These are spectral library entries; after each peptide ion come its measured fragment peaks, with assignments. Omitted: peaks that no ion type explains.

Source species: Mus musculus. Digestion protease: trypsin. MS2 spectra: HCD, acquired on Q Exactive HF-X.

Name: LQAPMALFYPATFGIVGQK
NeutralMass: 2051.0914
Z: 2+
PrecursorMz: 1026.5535
MZ: [169.098, 200.104, 225.122, 229.100, 242.150, 300.138, 313.188, 332.195, 371.175, 413.222, 431.263, 560.291, 587.322, 601.368, 612.320, 723.356, 725.404, 748.441, 849.481, 872.480, 1017.575, 1180.637, 1327.708, 1511.832, 1739.924]
relInt: [7, 8, 7, 14, 44, 41, 18, 14, 12, 22, 17, 12, 9, 13, 10, 8, 7, 7, 14, 7, 100, 43, 37, 9, 11]
ann: ["int(AP)", "int(QA)", "b(2)-17", "int(PM)", "b(2)", "int(APM)", "b(3)", "y(3)", "int(APMA)", "int(PMAL)", "y(4)", "int(PMALF)", "int(PATFGI)", "y(6)", "b(6)", "int(PMALFY)", "b(7)", "y(7)", "y(8)", "b(8)", "y(10)", "y(11)", "y(12)", "y(14)", "y(16)"]
Confidence: very high, 99%

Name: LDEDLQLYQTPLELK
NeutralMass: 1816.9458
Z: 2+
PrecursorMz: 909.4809
MZ: [129.102, 136.076, 147.113, 183.149, 201.124, 211.145, 229.119, 242.151, 245.077, 260.197, 340.188, 357.177, 358.160, 360.104, 473.188, 558.277, 586.267, 599.378, 700.427, 714.330, 811.462, 827.413, 828.484, 991.547, 1104.632, 1215.671, 1232.693]
relInt: [57, 53, 26, 30, 39, 36, 59, 22, 35, 26, 24, 18, 24, 48, 67, 21, 23, 100, 45, 26, 20, 16, 25, 80, 68, 21, 28]
ann: ["y(1)-18", "imm Y", "y(1)", "int(PL-28)", "a(2)", "int(PL)", "b(2)", "int(LQ)", "int(DE)", "y(2)", "int(PLE)", "int(DLQ)", "b(3)", "int(DED)", "b(4)", "a(5)", "b(5)", "y(5)", "y(6)", "b(6)", "y(7)-17", "b(7)", "y(7)", "y(8)", "y(9)", "y(10)-17", "y(10)"]
Confidence: very high, 99%